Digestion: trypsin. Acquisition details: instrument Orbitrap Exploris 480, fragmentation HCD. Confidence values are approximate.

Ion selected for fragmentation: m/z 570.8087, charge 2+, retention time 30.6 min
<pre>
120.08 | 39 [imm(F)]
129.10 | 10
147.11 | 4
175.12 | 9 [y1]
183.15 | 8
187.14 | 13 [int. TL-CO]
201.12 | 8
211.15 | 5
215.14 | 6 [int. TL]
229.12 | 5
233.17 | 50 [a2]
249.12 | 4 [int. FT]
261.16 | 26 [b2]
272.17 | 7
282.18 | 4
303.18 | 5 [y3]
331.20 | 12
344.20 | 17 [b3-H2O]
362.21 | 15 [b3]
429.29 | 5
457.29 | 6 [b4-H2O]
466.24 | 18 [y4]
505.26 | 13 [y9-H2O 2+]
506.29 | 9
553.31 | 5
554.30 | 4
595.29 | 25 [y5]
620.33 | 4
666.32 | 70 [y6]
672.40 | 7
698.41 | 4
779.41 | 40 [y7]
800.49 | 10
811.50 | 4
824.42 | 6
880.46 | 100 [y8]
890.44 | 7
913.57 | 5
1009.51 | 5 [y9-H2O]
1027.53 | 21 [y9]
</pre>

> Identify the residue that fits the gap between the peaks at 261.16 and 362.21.
The residue mass of threonine (T) is 101.05, which matches the gap of 101.05.

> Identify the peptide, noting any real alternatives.
- IFTLAEYAGR - 99%

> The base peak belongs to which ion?
m/z 880.46 is assigned as y8, that is, the last 8 residues (TLAEYAGR), charge 1+.

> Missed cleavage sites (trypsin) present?
No site was missed.